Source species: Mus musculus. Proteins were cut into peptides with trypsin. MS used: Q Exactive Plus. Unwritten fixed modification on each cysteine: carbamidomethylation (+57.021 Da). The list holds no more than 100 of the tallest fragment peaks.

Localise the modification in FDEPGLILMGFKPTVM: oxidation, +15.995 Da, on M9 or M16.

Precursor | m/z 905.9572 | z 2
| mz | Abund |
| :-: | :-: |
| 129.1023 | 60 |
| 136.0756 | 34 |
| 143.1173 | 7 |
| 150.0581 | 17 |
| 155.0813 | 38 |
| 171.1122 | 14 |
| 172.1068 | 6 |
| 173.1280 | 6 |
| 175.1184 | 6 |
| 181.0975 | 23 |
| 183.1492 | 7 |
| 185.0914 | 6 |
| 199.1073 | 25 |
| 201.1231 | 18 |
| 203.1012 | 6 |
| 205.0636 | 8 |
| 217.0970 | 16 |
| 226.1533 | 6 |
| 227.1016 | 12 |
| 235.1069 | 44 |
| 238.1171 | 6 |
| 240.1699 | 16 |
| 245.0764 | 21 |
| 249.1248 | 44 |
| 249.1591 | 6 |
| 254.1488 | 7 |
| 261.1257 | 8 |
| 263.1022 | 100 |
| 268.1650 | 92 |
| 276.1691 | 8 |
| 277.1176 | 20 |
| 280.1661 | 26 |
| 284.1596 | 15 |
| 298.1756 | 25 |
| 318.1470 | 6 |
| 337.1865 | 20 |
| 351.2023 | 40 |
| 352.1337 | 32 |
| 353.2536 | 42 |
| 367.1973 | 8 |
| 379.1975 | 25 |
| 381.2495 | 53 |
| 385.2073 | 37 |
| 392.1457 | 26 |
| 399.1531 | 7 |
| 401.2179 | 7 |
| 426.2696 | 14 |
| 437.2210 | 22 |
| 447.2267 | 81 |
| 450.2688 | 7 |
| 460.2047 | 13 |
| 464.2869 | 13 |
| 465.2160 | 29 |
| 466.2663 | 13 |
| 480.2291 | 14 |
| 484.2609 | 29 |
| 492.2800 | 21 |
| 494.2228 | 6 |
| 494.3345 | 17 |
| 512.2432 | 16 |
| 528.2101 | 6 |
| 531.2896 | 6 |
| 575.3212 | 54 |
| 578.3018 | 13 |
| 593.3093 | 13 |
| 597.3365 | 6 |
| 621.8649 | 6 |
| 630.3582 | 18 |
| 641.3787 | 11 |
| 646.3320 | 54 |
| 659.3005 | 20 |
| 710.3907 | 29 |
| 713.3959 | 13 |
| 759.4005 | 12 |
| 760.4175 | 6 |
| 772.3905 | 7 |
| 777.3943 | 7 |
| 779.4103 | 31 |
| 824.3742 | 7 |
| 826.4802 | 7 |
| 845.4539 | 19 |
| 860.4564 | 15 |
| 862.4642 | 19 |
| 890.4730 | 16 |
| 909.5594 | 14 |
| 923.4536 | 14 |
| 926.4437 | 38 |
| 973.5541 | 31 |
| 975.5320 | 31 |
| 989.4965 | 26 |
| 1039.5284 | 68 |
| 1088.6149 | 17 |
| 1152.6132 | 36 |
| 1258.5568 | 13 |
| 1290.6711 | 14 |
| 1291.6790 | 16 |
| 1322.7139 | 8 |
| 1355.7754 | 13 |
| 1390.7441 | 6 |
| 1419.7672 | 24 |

The assignment to M9 agrees with y2 at 249.1248, y4 at 447.2267 and y5 at 575.3212, while the assignment to M16 does not. site: M9 | peptide: FDEPGLILM(+15.99)GFKPTVM.

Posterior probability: 99%
Peak assignments:
| m/z | ion |
|---|---|
| 150.06 | y1 |
| 235.11 | a2 |
| 249.12 | y2 |
| 263.10 | b2 |
| 268.17 | internal-PGL |
| 280.17 | internal-PTV-H2O |
| 298.18 | internal-PTV |
| 318.15 | internal-LM(+15.99)G |
| 352.13 | internal-M(+15.99)GF |
| 381.25 | internal-PGLI |
| 392.15 | b3 |
| 399.15 | internal-DEPG |
| 426.27 | internal-KPTV |
| 447.23 | y4 |
| 465.22 | internal-LM(+15.99)GF |
| 480.23 | internal-M(+15.99)GFK |
| 494.33 | internal-PGLIL |
| 528.21 | b5-H2O |
| 575.32 | y5 |
| 659.30 | b6 |
| 710.39 | y13^2 |
| 772.39 | b7 |
| 779.41 | y7 |
| 926.44 | y8 |
| 975.53 | y9-CH4SO |
| 1039.53 | y9 |
| 1088.61 | y10-CH4SO |
| 1152.61 | y10 |
| 1322.71 | y12 |
| 1355.78 | y13-CH4SO |
| 1419.77 | y13 |